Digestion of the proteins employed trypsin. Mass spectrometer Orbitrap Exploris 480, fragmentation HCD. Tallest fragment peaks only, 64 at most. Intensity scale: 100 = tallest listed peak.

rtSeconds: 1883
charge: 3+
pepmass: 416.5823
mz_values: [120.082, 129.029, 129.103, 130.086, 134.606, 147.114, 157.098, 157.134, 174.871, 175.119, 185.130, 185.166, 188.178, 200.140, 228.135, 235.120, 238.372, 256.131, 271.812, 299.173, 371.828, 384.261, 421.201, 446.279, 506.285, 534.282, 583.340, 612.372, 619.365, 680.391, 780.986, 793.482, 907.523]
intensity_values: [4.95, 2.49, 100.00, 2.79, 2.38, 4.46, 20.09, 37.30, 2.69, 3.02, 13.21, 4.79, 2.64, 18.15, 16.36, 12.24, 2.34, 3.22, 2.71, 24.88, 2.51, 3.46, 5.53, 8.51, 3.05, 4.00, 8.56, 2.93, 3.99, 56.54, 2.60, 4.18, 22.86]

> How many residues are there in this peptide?
Peptide length = 11 residues.

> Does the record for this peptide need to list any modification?
No, none to report.

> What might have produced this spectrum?
GVAINIPHWIK
Assignment confidence: 0.99
Lower-ranked matches: none

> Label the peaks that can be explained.
y1	147.114
y3	446.279
y4	583.340
y5	680.391
y6	793.482
y7	907.523
b2	157.098
b3	228.135
y1-NH3	130.086
a2	129.103
a3	200.140
int. AI-CO	157.134
int. AI	185.130
int. PH	235.120
int. AIN	299.173
int. PHW	421.201